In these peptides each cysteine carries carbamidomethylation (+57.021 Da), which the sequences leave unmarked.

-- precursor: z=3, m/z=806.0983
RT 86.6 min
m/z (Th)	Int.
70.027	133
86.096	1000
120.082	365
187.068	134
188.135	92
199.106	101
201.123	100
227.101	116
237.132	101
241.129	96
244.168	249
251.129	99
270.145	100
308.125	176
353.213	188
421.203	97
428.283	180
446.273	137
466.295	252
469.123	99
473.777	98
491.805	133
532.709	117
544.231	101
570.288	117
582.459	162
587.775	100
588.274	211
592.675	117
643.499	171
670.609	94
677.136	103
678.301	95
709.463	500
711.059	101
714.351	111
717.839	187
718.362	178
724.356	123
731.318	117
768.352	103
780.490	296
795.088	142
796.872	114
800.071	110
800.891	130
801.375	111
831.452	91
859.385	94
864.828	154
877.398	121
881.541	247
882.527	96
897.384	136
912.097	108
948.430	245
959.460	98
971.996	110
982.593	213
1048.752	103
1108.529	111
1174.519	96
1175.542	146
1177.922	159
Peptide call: ISGYADAAQAPELFTTAPALAIPK (99%)
Theoretical neutral mass: 2415.2686 Da; Precursor error: +1.9 ppm; Precursor neutral mass: 2415.273 Da; Order taken from the database: I1-S2, G3-Y4, A5-A7, A8-Q9, P11-E12, L13-F14, P18-L20, A21-I22, P23-K24
Fragment annotation: 86.10 [imm. L/I] | 120.08 [imm. F] | 201.12 [b_2] | 244.17 [y_2] | 270.15 [int. TAP] | 353.21 [int. APAL] | 421.20 [b_4] | 428.28 [y_4] | 466.30 [int. PALAI] | 491.81 [y_10^2] | 678.30 [b_7] | 709.46 [y_7] | 731.32 [b_8-H2O] | 780.49 [y_8] | 800.07 [precursor-H2O^3] | 859.39 [b_9-H2O] | 877.40 [b_9] | 881.54 [y_9] | 948.43 [b_10] | 982.59 [y_10] | 1174.52 [b_12]

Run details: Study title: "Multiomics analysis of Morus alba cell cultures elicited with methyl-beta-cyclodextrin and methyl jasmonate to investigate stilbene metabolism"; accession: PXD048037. The biological material was derived from Morus alba. Sample conditions: material: suspension culture cells; extract: total protein, phenol extraction, tryptic digest; time: 24 h. Digestion of the proteins employed trypsin. Spectra from 6550 iFunnel Q-TOF LC/MS, fragmentation method CID.